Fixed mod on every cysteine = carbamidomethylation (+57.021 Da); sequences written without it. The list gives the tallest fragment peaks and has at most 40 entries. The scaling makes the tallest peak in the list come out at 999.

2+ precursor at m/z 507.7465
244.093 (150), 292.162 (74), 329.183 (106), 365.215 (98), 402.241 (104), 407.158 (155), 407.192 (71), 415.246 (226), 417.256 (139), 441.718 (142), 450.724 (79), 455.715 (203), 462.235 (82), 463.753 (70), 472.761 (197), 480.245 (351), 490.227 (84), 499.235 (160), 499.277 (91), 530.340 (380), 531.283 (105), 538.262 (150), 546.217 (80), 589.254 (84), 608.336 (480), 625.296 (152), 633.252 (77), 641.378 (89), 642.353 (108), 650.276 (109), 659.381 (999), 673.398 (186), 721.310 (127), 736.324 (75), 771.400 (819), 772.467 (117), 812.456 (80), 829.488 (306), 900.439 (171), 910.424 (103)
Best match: NEYKDAFK, probability 99%
Modified residues: none
Chemical formula: C46H67N11O15
Calculated mass: 1013.4818 Da
Precursor mass error: -3.3 ppm
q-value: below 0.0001
Neutral mass: 1013.478 Da
Residues the ladder does not order: F7-K8
Ions assigned: 244.093 = b2 | 292.162 = YK internal | 365.215 = y3 | 407.158 = b3 | 407.192 = YKD internal | 441.718 = y7-H2O++ | 450.724 = y7++ | 462.235 = y4-H2O | 480.245 = y4 | 499.235 = precursor-NH3++ | 608.336 = y5 | 633.252 = b5-NH3 | 650.276 = b5 | 721.310 = b6 | 771.400 = y6 | 900.439 = y7

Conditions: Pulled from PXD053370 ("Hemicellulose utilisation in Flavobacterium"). Sample from Flavobacterium sp. F52. Recorded for this sample: strain: DSM2064 (UW101); material: whole cells; medium: minimal A medium with xyloglucan. Protease used: trypsin. Instrument = Orbitrap Fusion.